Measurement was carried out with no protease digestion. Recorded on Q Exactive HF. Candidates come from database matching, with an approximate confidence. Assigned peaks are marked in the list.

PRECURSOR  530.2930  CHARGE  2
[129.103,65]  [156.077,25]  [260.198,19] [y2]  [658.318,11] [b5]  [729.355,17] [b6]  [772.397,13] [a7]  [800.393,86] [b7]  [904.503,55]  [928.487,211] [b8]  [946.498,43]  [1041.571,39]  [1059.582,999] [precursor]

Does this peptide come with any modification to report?
No modification to report.

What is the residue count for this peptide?
9 residues.

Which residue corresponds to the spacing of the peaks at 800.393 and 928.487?
With a residue mass of 128.095, lysine (K) matches the gap of 128.094.

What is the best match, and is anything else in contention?
REDKEAAKL [0.99]

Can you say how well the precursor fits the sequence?
From the calculated m/z, 530.2933, an error of -0.5 ppm follows.

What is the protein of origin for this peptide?
Multiple myeloma tumor-associated protein 2 (MMTAG2, Q9BU76), residues 135 to 143.

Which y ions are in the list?
y2.

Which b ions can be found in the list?
b5, b6, b7 and b8.